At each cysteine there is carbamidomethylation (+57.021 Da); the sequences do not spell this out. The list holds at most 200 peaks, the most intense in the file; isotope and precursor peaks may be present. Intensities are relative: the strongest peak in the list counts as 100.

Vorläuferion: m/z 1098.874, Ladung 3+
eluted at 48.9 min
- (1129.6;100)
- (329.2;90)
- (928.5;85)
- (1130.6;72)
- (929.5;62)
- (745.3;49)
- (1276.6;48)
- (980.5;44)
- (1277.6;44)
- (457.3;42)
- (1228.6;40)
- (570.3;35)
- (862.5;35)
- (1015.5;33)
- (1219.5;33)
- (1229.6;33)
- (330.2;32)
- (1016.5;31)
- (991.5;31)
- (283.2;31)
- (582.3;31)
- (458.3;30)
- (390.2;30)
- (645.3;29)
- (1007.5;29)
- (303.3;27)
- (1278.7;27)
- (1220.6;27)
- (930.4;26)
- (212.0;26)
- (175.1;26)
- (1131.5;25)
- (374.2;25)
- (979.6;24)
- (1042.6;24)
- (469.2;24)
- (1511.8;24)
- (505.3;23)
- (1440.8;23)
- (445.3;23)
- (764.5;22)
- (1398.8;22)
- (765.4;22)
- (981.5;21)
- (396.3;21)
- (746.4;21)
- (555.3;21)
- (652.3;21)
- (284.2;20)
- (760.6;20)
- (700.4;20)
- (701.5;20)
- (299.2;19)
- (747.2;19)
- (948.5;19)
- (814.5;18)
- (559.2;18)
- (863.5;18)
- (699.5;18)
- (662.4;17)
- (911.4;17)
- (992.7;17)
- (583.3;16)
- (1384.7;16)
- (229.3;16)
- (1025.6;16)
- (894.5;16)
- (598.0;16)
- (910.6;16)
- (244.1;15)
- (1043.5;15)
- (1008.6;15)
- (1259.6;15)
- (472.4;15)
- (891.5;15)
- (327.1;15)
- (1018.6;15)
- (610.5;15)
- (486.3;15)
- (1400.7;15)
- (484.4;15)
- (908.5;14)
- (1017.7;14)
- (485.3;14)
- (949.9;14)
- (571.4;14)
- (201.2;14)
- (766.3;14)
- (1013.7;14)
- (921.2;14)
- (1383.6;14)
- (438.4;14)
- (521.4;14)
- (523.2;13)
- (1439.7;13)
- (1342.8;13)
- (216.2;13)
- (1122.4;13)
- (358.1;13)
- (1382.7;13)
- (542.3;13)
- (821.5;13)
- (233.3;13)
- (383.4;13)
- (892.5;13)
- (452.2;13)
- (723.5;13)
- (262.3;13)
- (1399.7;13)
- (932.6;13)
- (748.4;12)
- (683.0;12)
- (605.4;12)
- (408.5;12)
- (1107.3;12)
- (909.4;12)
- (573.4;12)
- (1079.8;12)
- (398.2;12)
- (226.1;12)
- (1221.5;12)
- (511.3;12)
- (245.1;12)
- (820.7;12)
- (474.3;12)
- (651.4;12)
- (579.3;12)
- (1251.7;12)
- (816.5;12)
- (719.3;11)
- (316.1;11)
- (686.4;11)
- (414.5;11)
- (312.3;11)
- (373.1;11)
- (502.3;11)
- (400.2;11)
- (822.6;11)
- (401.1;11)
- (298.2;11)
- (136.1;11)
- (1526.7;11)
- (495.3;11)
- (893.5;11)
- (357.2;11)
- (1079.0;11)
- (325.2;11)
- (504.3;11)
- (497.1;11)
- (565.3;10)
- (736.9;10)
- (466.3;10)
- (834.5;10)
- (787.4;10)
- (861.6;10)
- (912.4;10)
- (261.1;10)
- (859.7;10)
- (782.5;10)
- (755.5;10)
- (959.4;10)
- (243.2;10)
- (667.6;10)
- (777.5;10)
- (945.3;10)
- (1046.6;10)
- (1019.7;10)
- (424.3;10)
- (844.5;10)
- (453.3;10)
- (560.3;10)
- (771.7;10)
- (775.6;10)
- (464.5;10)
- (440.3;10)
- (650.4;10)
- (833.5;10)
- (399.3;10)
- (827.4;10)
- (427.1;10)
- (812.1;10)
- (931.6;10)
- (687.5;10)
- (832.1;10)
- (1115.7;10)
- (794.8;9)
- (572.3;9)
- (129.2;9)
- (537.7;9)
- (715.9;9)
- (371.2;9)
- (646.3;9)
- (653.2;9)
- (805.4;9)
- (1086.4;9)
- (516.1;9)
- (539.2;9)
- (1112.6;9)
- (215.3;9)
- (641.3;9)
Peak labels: y3 = 329.2 | b17++ = 928.5 | y12 = 1276.6 | y12 M+1 = 1277.6 | y5 = 457.3 | y6 = 570.3 | y8 = 862.5 | y11 = 1219.5 | y9 = 991.5 | b3 = 390.2 | b6-NH3 = 645.3 | y11 M+1 = 1220.6 | y1 = 175.1 | b10 = 1042.6 | y8 M+1 = 863.5 | y7 = 699.5 | b9-H2O = 911.4 | y9 M+1 = 992.7 | b10-NH3 = 1025.6 | b10 M+1 = 1043.5 | y6 M+1 = 571.4 | y13 = 1439.7 | b7 = 719.3 | y4 = 400.2 | Imm-Y = 136.1 | b9-H2O M+1 = 912.4 | b2 = 261.1 | b2-H2O = 243.2 | b6-NH3 M+1 = 646.3
Top candidate: LFESQGGPIILSQIENEYGPMEYELGAPGR
Reliability: firm
PTMs: none
Elemental formula: C147H224N36O48S
Bond coverage: 15 of 29
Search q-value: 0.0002

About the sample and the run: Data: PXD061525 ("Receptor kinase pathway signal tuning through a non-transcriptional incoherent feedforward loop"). Species sampled: Arabidopsis thaliana. Conditions of this sample: treatment: mock; material: seedlings; time: 2 h treatment; extract: anti-GFP immunoprecipitate, MAKR5 gel band 60-100 kDa. Proteins were proteolysed with trypsin. Instrument of acquisition: Orbitrap Fusion. Fragment m/z values are accurate only to about 0.5.